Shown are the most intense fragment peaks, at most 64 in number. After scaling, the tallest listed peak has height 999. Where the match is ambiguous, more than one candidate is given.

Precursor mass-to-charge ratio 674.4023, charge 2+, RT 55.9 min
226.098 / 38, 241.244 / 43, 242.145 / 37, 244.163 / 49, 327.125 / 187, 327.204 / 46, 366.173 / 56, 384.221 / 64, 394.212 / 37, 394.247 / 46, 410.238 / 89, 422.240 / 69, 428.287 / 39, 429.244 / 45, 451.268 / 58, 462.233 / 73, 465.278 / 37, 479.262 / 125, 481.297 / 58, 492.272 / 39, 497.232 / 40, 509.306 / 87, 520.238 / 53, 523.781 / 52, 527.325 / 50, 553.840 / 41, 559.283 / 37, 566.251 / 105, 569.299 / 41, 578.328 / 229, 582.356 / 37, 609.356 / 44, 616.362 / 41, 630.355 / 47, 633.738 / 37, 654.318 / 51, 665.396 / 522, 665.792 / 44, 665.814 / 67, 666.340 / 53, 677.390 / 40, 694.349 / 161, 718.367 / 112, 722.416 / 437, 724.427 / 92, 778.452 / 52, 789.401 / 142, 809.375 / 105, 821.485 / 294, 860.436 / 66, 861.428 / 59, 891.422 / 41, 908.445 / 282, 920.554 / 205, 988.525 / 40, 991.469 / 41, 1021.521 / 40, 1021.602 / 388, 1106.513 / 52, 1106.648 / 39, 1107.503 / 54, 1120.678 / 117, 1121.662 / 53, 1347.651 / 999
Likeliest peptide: VQVTVVGPPNIPK
Probability correct: 99%
Also possible: n/a
Mods: none; Chemical formula: C62H106N16O17; Error: -1.6 ppm; Observed mass: 1346.790 Da; Residues whose order the peaks leave open: V1-Q2, P8-I11, P12-K13
Peak assignments:
- 244.163: y2
- 327.204: b3
- 366.173: int GPPN
- 410.238: b4-H2O
- 422.240: int PPNI
- 509.306: b5-H2O
- 609.356: b6-NH3
- 616.362: y12-NH3²⁺
- 665.396: y6
- 722.416: y7
- 821.485: y8
- 920.554: y9
- 1021.602: y10
- 1120.678: y11

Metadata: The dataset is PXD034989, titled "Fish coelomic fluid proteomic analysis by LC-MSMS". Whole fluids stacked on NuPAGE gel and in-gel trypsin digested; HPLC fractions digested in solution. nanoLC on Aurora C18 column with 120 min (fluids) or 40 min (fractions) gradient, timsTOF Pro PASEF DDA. The digestion used trypsin. The data come from timsTOF Pro.